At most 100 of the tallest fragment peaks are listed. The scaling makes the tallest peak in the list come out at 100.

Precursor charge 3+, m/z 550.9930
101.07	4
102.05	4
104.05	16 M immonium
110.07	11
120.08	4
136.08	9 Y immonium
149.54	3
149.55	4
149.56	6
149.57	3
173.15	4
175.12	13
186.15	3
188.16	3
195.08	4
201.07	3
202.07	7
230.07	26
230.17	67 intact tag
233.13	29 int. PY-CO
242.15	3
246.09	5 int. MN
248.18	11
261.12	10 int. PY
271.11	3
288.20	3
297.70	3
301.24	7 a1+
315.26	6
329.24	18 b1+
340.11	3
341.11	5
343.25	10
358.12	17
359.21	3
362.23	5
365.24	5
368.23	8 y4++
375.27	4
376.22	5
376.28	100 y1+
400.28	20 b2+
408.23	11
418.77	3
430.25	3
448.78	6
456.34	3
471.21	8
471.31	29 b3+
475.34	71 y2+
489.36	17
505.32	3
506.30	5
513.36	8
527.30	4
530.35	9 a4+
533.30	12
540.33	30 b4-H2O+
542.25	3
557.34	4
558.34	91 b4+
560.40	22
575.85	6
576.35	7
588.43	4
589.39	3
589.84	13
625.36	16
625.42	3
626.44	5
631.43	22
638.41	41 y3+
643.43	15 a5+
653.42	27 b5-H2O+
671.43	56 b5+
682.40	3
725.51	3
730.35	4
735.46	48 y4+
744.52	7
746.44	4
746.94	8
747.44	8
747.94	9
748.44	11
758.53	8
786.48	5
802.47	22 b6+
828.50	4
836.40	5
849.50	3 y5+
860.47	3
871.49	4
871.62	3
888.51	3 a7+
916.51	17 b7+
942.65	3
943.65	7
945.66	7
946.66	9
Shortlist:
1) [+229.1629]-VAASIMNPYVK[+229.1629] [very high]
Modifications: a TMT 6/10/11-plex tag on the N-terminus and a TMT 6/10/11-plex tag on K11 | Theoretical neutral mass: 1649.9580 Da | Matched intensity: 60% | Backbone bonds with an ion: 10 of 10 | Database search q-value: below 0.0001

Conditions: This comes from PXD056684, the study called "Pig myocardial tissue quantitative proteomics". Sample from Sus scrofa domesticus. The sample: strain: Large White; material: myocardial tissue. enzyme=trypsin. Mass spectrometer: Orbitrap Fusion. Fragmentation method: HCD.